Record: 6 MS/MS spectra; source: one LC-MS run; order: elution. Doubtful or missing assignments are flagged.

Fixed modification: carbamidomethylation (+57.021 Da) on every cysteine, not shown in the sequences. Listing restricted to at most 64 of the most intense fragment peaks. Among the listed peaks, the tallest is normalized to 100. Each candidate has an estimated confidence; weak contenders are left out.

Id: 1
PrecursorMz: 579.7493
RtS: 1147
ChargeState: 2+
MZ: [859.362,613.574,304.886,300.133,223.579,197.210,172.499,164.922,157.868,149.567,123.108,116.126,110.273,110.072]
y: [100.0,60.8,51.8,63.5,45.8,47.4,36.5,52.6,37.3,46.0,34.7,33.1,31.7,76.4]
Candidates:
1. HGSYEDAVHSG | 0.30
Ion assignments:
mz,ion
300.133,y(3)+
859.362,b(8)+
110.072,immonium H

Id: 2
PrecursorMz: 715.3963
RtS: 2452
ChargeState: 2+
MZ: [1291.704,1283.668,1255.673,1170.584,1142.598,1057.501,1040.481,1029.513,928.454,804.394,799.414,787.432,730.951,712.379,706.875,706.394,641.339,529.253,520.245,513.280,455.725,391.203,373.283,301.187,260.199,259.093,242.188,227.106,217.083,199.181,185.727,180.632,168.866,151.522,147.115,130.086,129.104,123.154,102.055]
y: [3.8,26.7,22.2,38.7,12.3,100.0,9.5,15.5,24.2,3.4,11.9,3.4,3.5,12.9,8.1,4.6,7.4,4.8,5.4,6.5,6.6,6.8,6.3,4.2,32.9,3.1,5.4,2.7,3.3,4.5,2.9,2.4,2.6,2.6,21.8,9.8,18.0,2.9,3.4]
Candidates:
1. RLNEQASEEILK | 0.99
Formula: C60H104N18O22 | Calculated monoisotopic mass: 1428.7573 Da | Share of listed intensity explained: 89%
Ion assignments:
mz,ion
147.115,y(1)+
260.199,y(2)+
373.283,y(3)+
513.280,b(4)+
641.339,b(5)+
712.379,b(6)+
799.414,b(7)+
928.454,b(8)+
1057.501,b(9)+
529.253,b(9)++
1170.584,b(10)+
1283.668,b(11)+
129.104,y(1)-H2O+
130.086,y(1)-NH3+
242.188,y(2)-H2O+
1029.513,y(9)-NH3+
1255.673,y(11)-H2O+
391.203,b(7)-H2O++
455.725,b(8)-H2O++
1040.481,b(9)-NH3+
520.245,b(9)-H2O++
706.394,p-H2O++
706.875,p-NH3++
217.083,internal-SE
259.093,internal-EE
102.055,immonium E

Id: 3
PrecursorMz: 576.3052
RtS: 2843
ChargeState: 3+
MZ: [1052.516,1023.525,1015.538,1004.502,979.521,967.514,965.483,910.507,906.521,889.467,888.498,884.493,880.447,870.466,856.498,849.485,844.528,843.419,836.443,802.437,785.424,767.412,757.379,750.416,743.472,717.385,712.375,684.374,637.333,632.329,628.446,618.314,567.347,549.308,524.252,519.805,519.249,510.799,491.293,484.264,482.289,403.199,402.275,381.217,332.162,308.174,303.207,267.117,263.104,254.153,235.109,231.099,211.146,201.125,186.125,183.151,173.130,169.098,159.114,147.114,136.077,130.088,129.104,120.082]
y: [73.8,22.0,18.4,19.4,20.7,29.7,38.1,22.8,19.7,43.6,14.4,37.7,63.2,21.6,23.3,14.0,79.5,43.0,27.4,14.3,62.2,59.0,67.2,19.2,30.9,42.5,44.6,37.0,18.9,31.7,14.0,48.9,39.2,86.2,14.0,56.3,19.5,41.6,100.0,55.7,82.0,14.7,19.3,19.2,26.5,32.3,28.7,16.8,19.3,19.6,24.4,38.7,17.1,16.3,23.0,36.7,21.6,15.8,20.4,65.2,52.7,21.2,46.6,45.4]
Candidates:
1. IRPTSETVMYPAYAK | 0.99
Formula: C78H123N19O23S | Calculated monoisotopic mass: 1725.8760 Da | Share of listed intensity explained: 30%
Ion assignments:
mz,ion
147.114,y(1)+
381.217,y(3)+
549.308,y(5)+
712.375,y(6)+
843.419,y(7)+
684.374,b(6)+
785.424,b(7)+
884.493,b(8)+
1015.538,b(9)+
129.104,y(1)-H2O+
130.088,y(1)-NH3+
201.125,y(2)-NH3+
767.412,b(7)-H2O+
856.498,a(8)+
332.162,internal-YPA
403.199,internal-PAYA
136.077,immonium Y

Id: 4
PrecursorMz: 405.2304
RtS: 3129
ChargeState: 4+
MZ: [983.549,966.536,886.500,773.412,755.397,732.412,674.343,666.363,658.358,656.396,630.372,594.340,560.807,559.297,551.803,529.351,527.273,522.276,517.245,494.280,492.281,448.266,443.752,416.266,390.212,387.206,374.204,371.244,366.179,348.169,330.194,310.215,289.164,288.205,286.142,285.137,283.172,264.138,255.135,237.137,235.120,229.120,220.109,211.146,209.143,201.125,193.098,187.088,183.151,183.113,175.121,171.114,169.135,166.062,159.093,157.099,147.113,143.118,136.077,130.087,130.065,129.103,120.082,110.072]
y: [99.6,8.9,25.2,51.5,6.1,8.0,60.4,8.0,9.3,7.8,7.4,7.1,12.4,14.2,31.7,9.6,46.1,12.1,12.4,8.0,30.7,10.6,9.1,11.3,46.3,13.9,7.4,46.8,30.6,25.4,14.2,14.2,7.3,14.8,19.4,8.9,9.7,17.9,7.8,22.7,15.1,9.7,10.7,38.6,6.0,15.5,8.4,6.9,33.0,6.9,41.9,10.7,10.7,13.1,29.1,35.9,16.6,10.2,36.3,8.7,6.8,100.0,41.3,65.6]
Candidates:
1. LGVEVHPLVFHTNR | 0.99
Formula: C74H116N22O19 | Calculated monoisotopic mass: 1616.8787 Da | Share of listed intensity explained: 74%
Ion assignments:
mz,ion
175.121,y(1)+
289.164,y(2)+
390.212,y(3)+
527.273,y(4)+
264.138,y(4)++
674.343,y(5)+
773.412,y(6)+
387.206,y(6)++
886.500,y(7)+
443.752,y(7)++
983.549,y(8)+
492.281,y(8)++
560.807,y(9)++
374.204,y(9)+++
171.114,b(2)+
732.412,b(7)+
255.135,y(4)-H2O++
755.397,y(6)-H2O+
551.803,y(9)-H2O++
143.118,a(2)+
129.103,internal-GV-CO
157.099,internal-GV
183.151,internal-PL-CO
201.125,internal-VE-CO
209.143,internal-VH-CO
211.146,internal-PL
229.120,internal-VE
235.120,internal-HP
237.137,internal-VH
285.137,internal-FH
286.142,internal-GVE
310.215,internal-PLV
348.169,internal-EVH-H2O
366.179,internal-EVH
110.072,immonium H
120.082,immonium F

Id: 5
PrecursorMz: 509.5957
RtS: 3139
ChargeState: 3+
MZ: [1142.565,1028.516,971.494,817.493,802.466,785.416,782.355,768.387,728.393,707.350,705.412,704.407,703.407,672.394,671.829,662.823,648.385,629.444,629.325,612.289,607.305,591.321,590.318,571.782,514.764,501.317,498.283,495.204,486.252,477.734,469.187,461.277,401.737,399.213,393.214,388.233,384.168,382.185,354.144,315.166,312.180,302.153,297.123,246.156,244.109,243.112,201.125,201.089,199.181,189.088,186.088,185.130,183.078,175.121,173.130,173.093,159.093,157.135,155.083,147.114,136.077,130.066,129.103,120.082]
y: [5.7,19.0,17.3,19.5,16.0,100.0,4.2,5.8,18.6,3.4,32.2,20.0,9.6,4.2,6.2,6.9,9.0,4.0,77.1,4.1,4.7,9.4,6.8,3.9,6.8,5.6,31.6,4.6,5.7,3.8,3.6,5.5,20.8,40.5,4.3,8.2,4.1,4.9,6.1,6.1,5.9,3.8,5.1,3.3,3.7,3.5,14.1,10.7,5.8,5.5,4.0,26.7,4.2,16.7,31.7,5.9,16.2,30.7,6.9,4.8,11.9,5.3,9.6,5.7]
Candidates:
1. LAQ(+0.98)ANGWGVMVSHR | 0.98
Formula: C66H103N21O19S | Calculated monoisotopic mass: 1525.7460 Da | Share of listed intensity explained: 62%
Ion assignments:
mz,ion
175.121,y(1)+
312.180,y(2)+
399.213,y(3)+
498.283,y(4)+
629.325,y(5)+
315.166,y(5)++
728.393,y(6)+
785.416,y(7)+
393.214,y(7)++
971.494,y(8)+
486.252,y(8)++
1028.516,y(9)+
514.764,y(9)++
1142.565,y(10)+
571.782,y(10)++
607.305,y(11)++
671.829,y(12)++
707.350,y(13)++
185.130,b(2)+
382.185,y(3)-NH3+
768.387,y(7)-NH3+
477.734,y(8)-NH3++
662.823,y(12)-H2O++
782.355,b(8)-NH3+
157.135,a(2)+
173.093,internal-AQ(+0.98)-CO
186.088,internal-AN
201.089,internal-AQ(+0.98)
243.112,internal-ANG
244.109,internal-GW
159.093,immonium W

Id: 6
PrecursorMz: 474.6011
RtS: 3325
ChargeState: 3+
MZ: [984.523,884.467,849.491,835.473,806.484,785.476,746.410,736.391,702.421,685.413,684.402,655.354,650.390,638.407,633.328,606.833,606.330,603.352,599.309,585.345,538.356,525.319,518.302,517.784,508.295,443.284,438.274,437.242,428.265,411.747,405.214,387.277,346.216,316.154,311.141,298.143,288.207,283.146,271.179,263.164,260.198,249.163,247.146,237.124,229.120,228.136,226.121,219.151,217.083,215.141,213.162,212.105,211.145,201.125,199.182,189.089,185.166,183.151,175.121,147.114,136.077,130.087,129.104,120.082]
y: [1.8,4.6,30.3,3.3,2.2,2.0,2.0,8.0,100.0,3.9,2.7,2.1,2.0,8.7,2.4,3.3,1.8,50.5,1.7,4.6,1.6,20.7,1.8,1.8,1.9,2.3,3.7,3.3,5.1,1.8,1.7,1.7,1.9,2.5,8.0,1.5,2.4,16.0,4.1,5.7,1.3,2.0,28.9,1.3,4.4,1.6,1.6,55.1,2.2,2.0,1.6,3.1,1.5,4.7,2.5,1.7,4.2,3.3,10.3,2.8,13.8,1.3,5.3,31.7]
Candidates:
1. LPNLTHLN(+0.98)LSGNK | 0.90
Formula: C62H104N18O20 | Calculated monoisotopic mass: 1420.7674 Da | Share of listed intensity explained: 6%
Ion assignments:
mz,ion
147.114,y(1)+
405.214,y(4)+
518.302,y(5)+
633.328,y(6)+
746.410,y(7)+
984.523,y(9)+
606.330,y(11)++
211.145,b(2)+
438.274,b(4)+
129.104,y(1)-H2O+
130.087,y(1)-NH3+
183.151,a(2)+

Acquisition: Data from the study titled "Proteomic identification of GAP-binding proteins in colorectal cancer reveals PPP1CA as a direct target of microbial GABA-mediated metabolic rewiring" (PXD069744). The sample was taken from Homo sapiens. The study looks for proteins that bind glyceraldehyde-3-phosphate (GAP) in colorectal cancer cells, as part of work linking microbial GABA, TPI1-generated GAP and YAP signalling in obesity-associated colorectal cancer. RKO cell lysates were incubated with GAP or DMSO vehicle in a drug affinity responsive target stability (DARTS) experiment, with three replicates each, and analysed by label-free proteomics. The sample: strain: RKO; material: cell lysate; health: colorectal cancer; treatment: glyceraldehyde 3-phosphate. Protein cleavage by trypsin. The fragmentation method was HCD, and the measurements were made on Orbitrap Fusion Lumos.